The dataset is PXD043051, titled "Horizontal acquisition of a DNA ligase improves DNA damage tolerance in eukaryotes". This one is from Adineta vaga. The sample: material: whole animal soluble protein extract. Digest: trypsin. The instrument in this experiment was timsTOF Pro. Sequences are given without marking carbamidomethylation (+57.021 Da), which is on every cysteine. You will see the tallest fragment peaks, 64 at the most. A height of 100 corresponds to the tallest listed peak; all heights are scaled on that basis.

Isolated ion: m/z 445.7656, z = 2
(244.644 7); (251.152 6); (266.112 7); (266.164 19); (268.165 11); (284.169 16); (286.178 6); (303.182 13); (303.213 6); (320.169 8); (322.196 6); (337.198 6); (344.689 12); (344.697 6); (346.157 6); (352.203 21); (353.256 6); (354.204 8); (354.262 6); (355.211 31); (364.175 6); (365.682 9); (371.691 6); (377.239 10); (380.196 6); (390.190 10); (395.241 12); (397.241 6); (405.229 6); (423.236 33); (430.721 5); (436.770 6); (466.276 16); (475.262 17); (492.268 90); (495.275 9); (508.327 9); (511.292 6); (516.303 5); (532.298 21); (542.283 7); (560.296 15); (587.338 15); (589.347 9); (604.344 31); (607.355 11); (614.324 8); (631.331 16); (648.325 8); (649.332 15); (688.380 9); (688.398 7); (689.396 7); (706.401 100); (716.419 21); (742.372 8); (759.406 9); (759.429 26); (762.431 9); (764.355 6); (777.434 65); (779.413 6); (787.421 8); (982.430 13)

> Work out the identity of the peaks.
y(2) +HK	284.169
y(3) +A	355.211
y(4) +H	492.268
y(5)^2 +L	303.182
y(6) +T	706.401
y(7) +A	777.434
b(3) +LAT	286.178
b(6) +LHA	607.355
y(2)-H2O	266.164
y(3)-H2O	337.198
y(6)-H2O	688.380
y(6)-H2O^2	344.697
y(7)-H2O	759.429
b(3)-H2O	268.165
b(6)-H2O	589.347
LH internal	251.152
ATLH internal	423.236

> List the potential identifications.
1) LATLHAHK - 0.99

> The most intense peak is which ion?
The peak at m/z 706.401 belongs to y(6), i.e. the last 6 residues (TLHAHK), charge 1+.

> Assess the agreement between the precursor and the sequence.
From the calculated m/z, 445.7640, an error of +3.7 ppm follows.